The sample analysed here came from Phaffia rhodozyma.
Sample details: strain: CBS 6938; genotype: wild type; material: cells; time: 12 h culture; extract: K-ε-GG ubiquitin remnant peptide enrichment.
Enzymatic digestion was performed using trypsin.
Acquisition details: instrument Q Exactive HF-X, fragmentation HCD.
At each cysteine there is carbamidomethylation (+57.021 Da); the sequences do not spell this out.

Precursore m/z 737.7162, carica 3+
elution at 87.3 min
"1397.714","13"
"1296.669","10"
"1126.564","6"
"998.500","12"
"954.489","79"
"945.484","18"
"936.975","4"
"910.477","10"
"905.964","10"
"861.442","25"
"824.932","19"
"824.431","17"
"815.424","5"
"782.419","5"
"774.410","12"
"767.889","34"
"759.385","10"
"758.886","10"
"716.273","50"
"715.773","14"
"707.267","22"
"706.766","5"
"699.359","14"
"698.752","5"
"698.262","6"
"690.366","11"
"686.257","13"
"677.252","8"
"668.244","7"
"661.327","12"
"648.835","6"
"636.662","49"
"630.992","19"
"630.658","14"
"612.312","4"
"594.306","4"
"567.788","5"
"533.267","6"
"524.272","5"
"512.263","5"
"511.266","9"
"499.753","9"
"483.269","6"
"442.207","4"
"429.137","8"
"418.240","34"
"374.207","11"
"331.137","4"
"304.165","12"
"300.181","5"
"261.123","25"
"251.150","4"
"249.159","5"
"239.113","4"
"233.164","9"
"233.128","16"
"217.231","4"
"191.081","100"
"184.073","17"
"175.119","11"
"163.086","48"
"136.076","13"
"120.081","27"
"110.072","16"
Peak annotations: 175.119 is y1 +R; 418.240 is y4 +SGV; 533.267 is y5 +D; 661.327 is y6 +Q; 774.410 is y7 +L; 861.442 is y8 +S; 998.500 is y9 +H; 499.753 is y9²⁺; 1126.564 is y10 +Q; 1296.669 is y12 +GL; 648.835 is y12²⁺; 1397.714 is y13 +T; 699.359 is y13²⁺; 767.889 is y14²⁺ +H; 824.431 is y15²⁺ +L; 905.964 is y16²⁺ +Y; 954.489 is y17²⁺ +P; 636.662 is y17³⁺; 191.081 is b1 +(+43.01)-F; 304.165 is b2 +I; 758.886 is y14-H2O²⁺; 815.424 is y15-H2O²⁺; 945.484 is y17-H2O²⁺; 163.086 is a1; 233.128 is internal PY-CO; 239.113 is internal HT; 251.150 is internal LH; 261.123 is internal PY; 374.207 is internal IPY; 511.266 is internal PYLH; 612.312 is internal PYLHT; 110.072 is immonium H; 120.081 is immonium F; 136.076 is immonium Y; 759.385 is y14-H2O²⁺+i; 824.932 is y15²⁺+i
Call: (+43.01)-FIPYLHTGLQHSLQDSGVR
Confidence: 90%
PTMs: carbamylation on the N-terminus
Mass error: +1.6 ppm
Share of listed intensity explained: 72%
Bond coverage: 15 of 18
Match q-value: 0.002
Taxon: Phaffia rhodozyma